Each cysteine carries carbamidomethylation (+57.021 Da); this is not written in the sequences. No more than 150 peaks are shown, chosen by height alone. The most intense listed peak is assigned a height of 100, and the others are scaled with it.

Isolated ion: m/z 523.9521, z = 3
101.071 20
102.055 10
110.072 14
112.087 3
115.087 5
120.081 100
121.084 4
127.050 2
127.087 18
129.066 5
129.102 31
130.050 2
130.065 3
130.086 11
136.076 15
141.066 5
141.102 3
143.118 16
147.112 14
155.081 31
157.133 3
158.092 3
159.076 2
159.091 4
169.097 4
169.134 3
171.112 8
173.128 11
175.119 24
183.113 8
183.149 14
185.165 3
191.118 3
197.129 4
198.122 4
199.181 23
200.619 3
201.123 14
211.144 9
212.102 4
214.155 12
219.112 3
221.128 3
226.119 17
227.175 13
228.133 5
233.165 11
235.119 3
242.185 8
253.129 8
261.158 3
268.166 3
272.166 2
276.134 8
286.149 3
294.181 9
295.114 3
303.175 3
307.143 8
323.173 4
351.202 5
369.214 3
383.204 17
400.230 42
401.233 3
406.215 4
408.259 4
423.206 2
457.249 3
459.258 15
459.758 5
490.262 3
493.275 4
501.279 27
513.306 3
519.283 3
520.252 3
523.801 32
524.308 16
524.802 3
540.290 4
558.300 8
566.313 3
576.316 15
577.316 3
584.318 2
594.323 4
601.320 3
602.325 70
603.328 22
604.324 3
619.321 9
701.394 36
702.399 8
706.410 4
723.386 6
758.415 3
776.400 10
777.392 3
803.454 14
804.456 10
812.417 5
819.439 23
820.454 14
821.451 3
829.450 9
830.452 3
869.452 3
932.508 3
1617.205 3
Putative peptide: GPAPLGTFQVTTPQR - very strong
Modified residues: none | Chemical formula: C70H112N20O21 | Monoisotopic mass: 1568.8311 Da | Error: +2.2 ppm | Explained intensity: 58% | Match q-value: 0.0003 | Taxon: Mus musculus | Neutral mass: 1568.834 Da | Residues the ladder does not order: G1-P2, L5-G6
Labelled peaks: 101.07 -> immonium Q, 112.09 -> immonium R-NH3, 120.08 -> immonium F, 121.08 -> immonium F iso1, 127.09 -> a2, 141.07 -> internal-GT-H2O, 141.10 -> internal-PA-CO, 143.12 -> internal-LG-CO, 155.08 -> b2, 158.09 -> y1-NH3, 159.08 -> internal-GT, 169.10 -> internal-PA, 171.11 -> internal-LG, 173.13 -> internal-VT-CO, 175.12 -> y1, 183.11 -> internal-VT-H2O, 183.15 -> internal-PL-CO, 198.12 -> a3, 200.62 -> y3 2+, 201.12 -> internal-VT, 211.14 -> internal-PL, 226.12 -> b3, 228.13 -> internal-QV, 268.17 -> internal-PLG, 276.13 -> internal-FQ, 286.15 -> y2-NH3, 303.18 -> y2, 323.17 -> b4, 351.20 -> y6 2+, 369.21 -> internal-PLGT, 383.20 -> y3-NH3, 400.23 -> y3, 401.23 -> y3 iso1, 493.28 -> b6, 501.28 -> y4, 576.32 -> b7-H2O, 577.32 -> b7-H2O iso1, 584.32 -> y5-H2O, 594.32 -> b7, 602.33 -> y5, 603.33 -> y5 iso1, 701.39 -> y6, 702.40 -> y6 iso1, 723.39 -> b8-H2O, 812.42 -> y7-NH3, 829.45 -> y7, 830.45 -> y7 iso1, 869.45 -> b9

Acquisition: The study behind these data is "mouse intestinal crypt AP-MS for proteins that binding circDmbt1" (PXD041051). The analysed material came from Mus musculus. Recorded for this sample: material: intestinal crypt protein extract; treatment: control RNA probe pull-down; extract: biotin RNA probe pull-down eluate. Digest: trypsin. Fragmentation was carried out by HCD, with Q Exactive as the instrument.